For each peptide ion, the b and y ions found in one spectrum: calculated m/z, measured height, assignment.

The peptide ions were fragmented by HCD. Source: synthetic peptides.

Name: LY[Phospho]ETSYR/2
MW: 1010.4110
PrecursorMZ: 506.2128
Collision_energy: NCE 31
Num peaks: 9
175.119 14 y_1
338.182 8 y_2
357.121 41 b_2
425.214 19 y_3
486.164 10 b_3
526.262 42 y_4
587.211 2 b_4
655.305 95 y_5
898.334 100 y_6

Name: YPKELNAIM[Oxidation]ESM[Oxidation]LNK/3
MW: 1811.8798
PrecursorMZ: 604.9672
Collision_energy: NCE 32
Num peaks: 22
147.113 19 y_1
261.123 11 b_2
261.156 19 y_2
373.198 7 b_6^2
374.240 10 y_3
389.218 4 b_3
408.716 14 b_7^2
465.258 2 b_8^2
499.238 7 y_8^2
518.261 7 b_4
521.275 8 y_4
538.776 3 b_9^2
608.307 26 y_5
631.345 9 b_5
737.350 36 y_6
745.388 18 b_6
776.889 1 y_13^2
816.425 100 b_7
825.415 3 y_14^2
884.385 69 y_7
929.509 13 b_8
997.469 2 y_8

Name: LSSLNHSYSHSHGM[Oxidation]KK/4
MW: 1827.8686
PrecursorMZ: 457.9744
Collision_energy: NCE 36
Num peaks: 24
147.113 100 y_1
201.123 70 b_2
275.208 28 y_2
308.665 21 y_5^2
352.181 37 y_6^2
420.711 9 y_7^2
422.243 7 y_3
438.872 23 y_11^3
464.227 19 y_8^2
476.886 7 y_12^3
479.265 55 y_4
514.581 10 y_13^3
543.591 9 y_14^3
572.602 12 y_15^3
589.275 55 y_10^2
616.324 44 y_5
657.804 38 y_11^2
703.356 50 y_6
714.826 27 y_12^2
771.368 27 y_13^2
840.414 12 y_7
927.447 11 y_8
1090.510 10 y_9
1177.542 22 y_10